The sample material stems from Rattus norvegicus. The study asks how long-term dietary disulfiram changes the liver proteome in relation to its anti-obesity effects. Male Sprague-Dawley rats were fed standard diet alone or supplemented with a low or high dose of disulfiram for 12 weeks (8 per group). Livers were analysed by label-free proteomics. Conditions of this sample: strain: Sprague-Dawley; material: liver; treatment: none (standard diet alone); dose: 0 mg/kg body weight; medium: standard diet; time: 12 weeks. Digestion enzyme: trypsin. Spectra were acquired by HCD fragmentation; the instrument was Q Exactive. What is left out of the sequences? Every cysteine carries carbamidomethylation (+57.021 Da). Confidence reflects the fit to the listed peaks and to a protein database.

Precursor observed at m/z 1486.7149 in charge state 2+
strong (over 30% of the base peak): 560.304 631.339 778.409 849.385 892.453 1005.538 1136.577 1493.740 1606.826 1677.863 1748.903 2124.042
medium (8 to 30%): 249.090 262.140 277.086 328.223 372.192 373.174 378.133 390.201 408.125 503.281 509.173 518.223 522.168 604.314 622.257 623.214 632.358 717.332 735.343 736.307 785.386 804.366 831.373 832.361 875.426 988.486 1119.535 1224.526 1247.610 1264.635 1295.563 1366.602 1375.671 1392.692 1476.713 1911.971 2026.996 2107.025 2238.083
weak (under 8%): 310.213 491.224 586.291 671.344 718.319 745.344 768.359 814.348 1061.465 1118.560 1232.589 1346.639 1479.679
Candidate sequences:
1. LLTM(+15.99)EMNPDYAAITQQMLNFAGLQDK (probable, 85%)
2. LLTMEM(+15.99)NPDYAAITQQMLNFAGLQDK (unlikely, 10%)
These differ only in where the modification sits.
PTMs: oxidation on M4
Chemical formula: C129H206N32O42S3
Share of listed intensity explained: 88%
Bond coverage: 20 of 25
Protein's organism: Rattus norvegicus
Observed mass: 2971.415 Da
Residues whose order the peaks leave open: L1-T3, M4-M6, D25-K26
Assigned peaks for the first candidate: 249.090 (internal-TM(+15.99)) | 262.140 (y2) | 277.086 (internal-M(+15.99)E) | 310.213 (b3-H2O) | 328.223 (b3) | 373.174 (y3-NH3) | 378.133 (internal-TM(+15.99)E) | 390.201 (y3) | 408.125 (internal-M(+15.99)EM) | 503.281 (y4) | 509.173 (internal-TM(+15.99)EM) | 518.223 (internal-PDYAA) | 522.168 (internal-M(+15.99)EMN) | 560.304 (y5) | 586.291 (b5-H2O) | 631.339 (y6) | 671.344 (b6-CH4SO) | 717.332 (b6-H2O) | 735.343 (b6) | 778.409 (y7) | 785.386 (b7-CH4SO) | 831.373 (b7-H2O) | 832.361 (b7-NH3) | 849.385 (b7) | 875.426 (y8-NH3) | 892.453 (y8) | 1005.538 (y9) | 1061.465 (b9) | 1118.560 (y10-H2O) | 1136.577 (y10) | 1224.526 (b10) | 1247.610 (y11-NH3) | 1264.635 (y11) | 1295.563 (b11) | 1366.602 (b12) | 1375.671 (y12-NH3) | 1392.692 (y12) | 1476.713 (y13-NH3) | 1479.679 (b13) | 1493.740 (y13) | 1606.826 (y14) | 1677.863 (y15) | 1748.903 (y16) | 1911.971 (y17) | 2026.996 (y18) | 2107.025 (y19-NH3) | 2124.042 (y19) | 2238.083 (y20)